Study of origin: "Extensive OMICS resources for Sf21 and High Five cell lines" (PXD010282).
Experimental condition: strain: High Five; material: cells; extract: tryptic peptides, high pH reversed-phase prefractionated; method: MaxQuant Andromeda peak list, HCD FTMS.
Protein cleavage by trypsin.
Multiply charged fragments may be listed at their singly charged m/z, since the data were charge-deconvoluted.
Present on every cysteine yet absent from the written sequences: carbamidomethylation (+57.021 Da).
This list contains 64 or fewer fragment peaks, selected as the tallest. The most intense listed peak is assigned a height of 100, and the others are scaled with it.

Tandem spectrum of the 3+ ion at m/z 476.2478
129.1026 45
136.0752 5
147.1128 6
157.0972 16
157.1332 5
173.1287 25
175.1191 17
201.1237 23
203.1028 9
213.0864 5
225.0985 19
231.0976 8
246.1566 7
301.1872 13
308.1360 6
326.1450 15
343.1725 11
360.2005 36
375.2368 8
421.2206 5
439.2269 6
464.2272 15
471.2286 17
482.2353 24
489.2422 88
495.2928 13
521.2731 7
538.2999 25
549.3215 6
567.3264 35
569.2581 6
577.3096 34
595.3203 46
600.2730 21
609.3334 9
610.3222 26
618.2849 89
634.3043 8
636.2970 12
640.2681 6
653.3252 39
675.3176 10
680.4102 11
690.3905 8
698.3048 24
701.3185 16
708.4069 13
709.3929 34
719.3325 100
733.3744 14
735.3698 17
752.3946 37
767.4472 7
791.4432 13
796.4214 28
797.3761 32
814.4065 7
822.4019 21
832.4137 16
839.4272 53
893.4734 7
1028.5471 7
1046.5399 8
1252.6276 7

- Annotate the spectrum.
  175.1191,y1 +R
246.1566,y2 +A
360.2005,y3 +N
489.2422,y4 +E
618.2849,y5 +E
719.3325,y6 +T
832.4137,y7 +L
1046.5399,y9 +TI
157.0972,b2 +GV
482.2353,b5 +SHT
595.3203,b6 +I
708.4069,b7 +L
1252.6276,b12
343.1725,y3-NH3
471.2286,y4-H2O
600.2730,y5-H2O
701.3185,y6-H2O
814.4065,y7-H2O
1028.5471,y9-H2O
464.2272,b5-H2O
577.3096,b6-H2O
690.3905,b7-H2O
791.4432,b8-H2O
129.1026,a2
567.3264,a6
680.4102,a7
203.1028,internal TE-CO
213.0864,internal TE-H2O
225.0985,internal SH
231.0976,internal TE
308.1360,internal SHT-H2O
326.1450,internal SHT
439.2269,internal SHTI

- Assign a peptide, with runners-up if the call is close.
  GVSHTILTEENAR (prob. 99%)

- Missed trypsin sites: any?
  It has none.

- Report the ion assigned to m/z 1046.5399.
  Identity of m/z 1046.5399: y9 - the last 9 residues (TILTEENAR), charge 1+.